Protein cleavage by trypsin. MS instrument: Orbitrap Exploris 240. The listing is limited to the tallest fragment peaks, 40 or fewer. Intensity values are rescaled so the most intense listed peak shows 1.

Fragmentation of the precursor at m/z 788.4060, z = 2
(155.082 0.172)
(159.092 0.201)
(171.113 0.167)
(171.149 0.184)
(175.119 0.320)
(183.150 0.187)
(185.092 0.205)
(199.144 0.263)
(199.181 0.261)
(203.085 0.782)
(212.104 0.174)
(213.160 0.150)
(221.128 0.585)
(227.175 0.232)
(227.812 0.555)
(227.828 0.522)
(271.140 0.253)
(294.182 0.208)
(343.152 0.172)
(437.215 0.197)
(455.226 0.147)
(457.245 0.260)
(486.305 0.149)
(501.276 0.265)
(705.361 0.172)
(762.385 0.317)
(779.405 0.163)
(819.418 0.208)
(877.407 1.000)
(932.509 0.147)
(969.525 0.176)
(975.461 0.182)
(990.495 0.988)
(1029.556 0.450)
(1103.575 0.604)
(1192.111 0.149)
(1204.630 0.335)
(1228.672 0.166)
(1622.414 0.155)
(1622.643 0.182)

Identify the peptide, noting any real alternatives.
1) AAQTTLLN(deam)GFTYFK	high, 99%

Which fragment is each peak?
m/z 271.140: b3
m/z 294.182: y2
m/z 455.226: b5-H2O
m/z 457.245: y3
m/z 705.361: y5
m/z 762.385: y6
m/z 779.405: parent-H2O++
m/z 877.407: y7
m/z 990.495: y8
m/z 1103.575: y9
m/z 1204.630: y10

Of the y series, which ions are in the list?
y2, y3, y5, y6, y7, y8, y9 and y10.

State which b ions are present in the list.
b3.